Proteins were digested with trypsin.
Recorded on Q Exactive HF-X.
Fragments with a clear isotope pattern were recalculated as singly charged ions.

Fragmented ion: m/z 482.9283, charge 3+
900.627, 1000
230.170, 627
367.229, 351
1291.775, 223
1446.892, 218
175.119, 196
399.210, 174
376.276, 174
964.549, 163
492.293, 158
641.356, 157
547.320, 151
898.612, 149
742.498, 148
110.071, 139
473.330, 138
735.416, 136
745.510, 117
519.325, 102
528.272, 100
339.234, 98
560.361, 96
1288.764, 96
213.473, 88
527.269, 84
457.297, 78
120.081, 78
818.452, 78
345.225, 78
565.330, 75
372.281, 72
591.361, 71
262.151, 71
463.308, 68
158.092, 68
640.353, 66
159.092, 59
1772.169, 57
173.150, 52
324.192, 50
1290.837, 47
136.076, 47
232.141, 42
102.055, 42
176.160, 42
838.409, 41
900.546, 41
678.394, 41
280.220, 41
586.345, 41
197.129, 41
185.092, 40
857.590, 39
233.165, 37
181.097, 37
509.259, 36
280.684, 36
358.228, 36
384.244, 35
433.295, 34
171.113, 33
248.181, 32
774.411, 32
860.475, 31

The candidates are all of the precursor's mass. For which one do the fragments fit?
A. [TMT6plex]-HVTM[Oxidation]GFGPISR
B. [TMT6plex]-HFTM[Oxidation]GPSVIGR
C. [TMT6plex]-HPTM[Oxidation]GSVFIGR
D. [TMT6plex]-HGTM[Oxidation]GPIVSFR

C

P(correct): 0.99
Annotated peaks:
110.071  H immonium
120.081  F immonium
158.092  y1-NH3
175.119  y1
230.170  whole tag
232.141  y2
339.234  a1
345.225  y3
367.229  b1
492.293  y4
547.320  b3-H2O
565.330  b3
591.361  y5
678.394  y6
735.416  y7
818.452  y8-CH4SO
838.409  b6-H2O